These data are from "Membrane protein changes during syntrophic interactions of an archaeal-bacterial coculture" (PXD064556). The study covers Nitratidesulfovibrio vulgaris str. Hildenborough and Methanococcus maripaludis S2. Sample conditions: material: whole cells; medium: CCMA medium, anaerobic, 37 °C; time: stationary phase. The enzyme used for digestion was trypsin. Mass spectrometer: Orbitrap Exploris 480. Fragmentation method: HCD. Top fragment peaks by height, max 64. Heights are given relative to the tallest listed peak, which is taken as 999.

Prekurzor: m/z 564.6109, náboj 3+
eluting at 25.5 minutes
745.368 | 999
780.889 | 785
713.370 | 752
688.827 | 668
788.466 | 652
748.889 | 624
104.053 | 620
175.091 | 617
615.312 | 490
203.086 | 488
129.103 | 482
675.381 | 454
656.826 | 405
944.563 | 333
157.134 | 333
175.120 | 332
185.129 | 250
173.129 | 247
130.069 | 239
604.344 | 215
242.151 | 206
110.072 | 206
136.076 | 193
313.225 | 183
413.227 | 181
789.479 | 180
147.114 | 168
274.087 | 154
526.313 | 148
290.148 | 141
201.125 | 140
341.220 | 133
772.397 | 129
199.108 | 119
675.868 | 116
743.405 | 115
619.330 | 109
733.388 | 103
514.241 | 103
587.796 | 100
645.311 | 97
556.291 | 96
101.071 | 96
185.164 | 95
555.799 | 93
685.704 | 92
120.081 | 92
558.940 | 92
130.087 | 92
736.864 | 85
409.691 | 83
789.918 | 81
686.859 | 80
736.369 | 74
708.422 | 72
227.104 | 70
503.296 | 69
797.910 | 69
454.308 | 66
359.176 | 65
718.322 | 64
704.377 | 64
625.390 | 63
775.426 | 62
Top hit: MALSDRMDM(+15.99)VLTHR
Reliability: 0.55
Other contenders: MALSDRM(+15.99)DMVLTHR 0.45
Source protein: Ferrous iron transport protein B (feoB, Q728N2)
Taxon: Nitratidesulfovibrio vulgaris
Assignments, assuming the first:
Imm-M	104.05
Imm-H	110.07
a2	175.09
y1	175.12
b2	203.09
y3	413.23
y4	526.31
y9-CH4SO++	555.80
y9++	587.80
y10++	645.31
y11-CH4SO++	656.83
y11++	688.83
y6-CH4SO	708.42
y12-CH4SO++	713.37
y12-H2O++	736.37
y12-H2O++ 13C	736.86
y12++	745.37
y13-CH4SO++	748.89
y13++	780.89
Likely also present: ALGVLATSIQR (2+, m/z 564.84): b2 185.13, b3 242.15, b4 341.22, b5 454.31, y4 503.30, y5 604.34, y6 675.38, y7 788.47